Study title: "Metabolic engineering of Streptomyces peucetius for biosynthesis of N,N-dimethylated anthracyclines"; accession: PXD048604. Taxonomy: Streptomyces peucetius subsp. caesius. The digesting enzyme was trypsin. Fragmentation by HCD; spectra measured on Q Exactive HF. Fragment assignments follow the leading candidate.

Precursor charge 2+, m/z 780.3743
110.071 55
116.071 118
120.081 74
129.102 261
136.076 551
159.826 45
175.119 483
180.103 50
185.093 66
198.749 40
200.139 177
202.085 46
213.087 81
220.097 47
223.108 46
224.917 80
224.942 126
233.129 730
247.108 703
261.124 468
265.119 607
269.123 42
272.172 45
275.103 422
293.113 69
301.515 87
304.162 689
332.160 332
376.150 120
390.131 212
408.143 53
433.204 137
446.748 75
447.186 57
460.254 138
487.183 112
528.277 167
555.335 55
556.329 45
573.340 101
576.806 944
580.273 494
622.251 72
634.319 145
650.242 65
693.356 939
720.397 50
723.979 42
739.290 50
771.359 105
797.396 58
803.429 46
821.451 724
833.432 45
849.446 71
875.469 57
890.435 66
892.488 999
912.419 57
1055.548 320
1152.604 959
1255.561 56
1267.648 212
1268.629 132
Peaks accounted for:
175.119 y1 +R
304.162 y2 +E
433.204 y3 +E
580.273 y4 +F
693.356 y5 +L
821.451 y6 +K
892.488 y7 +A
446.748 y7^2
1055.548 y8 +Y
528.277 y8^2
1152.604 y9 +P
576.806 y9^2
634.319 y10^2 +D
293.113 b2 +EY
408.143 b3 +D
739.290 b6 +PYA
875.469 y7-NH3
275.103 b2-H2O
390.131 b3-H2O
487.183 b4-H2O
650.242 b5-H2O
265.119 a2
185.093 internal DP-CO
200.139 internal AK
213.087 internal DP
233.129 internal PY-CO
261.124 internal PY
332.160 internal PYA
376.150 internal YDP
447.186 internal DPYA
460.254 internal PYAK
573.340 internal PYAKL
120.081 imm(F)
136.076 imm(Y)
Call: EYDPYAKLFEER
Confidence: 99%
Mass error: +2.4 ppm | Taxon: Streptomyces peucetius